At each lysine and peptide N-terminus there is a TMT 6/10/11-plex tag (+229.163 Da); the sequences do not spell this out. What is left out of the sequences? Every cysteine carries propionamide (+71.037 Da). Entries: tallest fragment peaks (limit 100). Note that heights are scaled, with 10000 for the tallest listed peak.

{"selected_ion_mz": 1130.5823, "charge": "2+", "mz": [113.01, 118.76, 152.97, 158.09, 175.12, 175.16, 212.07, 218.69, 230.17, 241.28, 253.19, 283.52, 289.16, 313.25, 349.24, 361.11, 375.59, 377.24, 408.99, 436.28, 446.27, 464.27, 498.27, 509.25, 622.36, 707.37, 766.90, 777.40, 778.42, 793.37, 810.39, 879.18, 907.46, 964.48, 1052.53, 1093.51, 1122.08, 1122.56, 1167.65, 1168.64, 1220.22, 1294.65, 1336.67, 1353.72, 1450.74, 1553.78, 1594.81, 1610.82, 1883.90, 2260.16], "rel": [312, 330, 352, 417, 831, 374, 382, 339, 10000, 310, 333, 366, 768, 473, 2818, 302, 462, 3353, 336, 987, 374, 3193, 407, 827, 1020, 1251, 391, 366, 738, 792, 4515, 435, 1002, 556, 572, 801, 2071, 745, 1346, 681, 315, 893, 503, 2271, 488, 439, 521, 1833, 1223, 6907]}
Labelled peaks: 175.12 y1 +R, 289.16 y3 +GG, 509.25 y5 +GY, 810.39 y8 +PGF, 1167.65 y9 +K, 1353.72 y11 +GQ(deam), 1553.78 y13 +AE, 777.40 y13++, 1610.82 y14 +G, 377.24 b1 +F, 464.27 b2 +S, 707.37 b4 +WG, 778.42 b5 +A, 907.46 b6 +E, 964.48 b7 +G, 1093.51 b8 +Q(deam), 158.09 y1-NH3, 793.37 y8-NH3, 1336.67 y11-NH3, 446.27 b2-H2O, 349.24 a1, 436.28 a2, 622.36 a3, 1122.08 precursor-NH3++, 2260.16 precursor, 230.17 intact tag
What it could be: {"FSWGAEGQ(deam)KPGFGYGGR": 0.99}
PTMs: deamidation on Q8
Calculated mass: 2259.1478 Da
Precursor error: +1.0 ppm
Matched intensity: 82%
Cleavages seen: 12 of 16
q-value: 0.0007
Measured neutral mass: 2259.150 Da
Residues the ladder does not order: P10-F12, G13-Y14

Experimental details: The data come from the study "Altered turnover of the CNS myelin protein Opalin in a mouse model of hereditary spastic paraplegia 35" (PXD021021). Biological source: Mus musculus. Sample details: material: brain myelin; mixed conditions: wild type and FA2H knockout at 6, 13 and 17 months. The digesting enzyme was trypsin. Measured on LTQ Orbitrap Velos. The software merged each recognised isotope cluster into one peak at charge 1.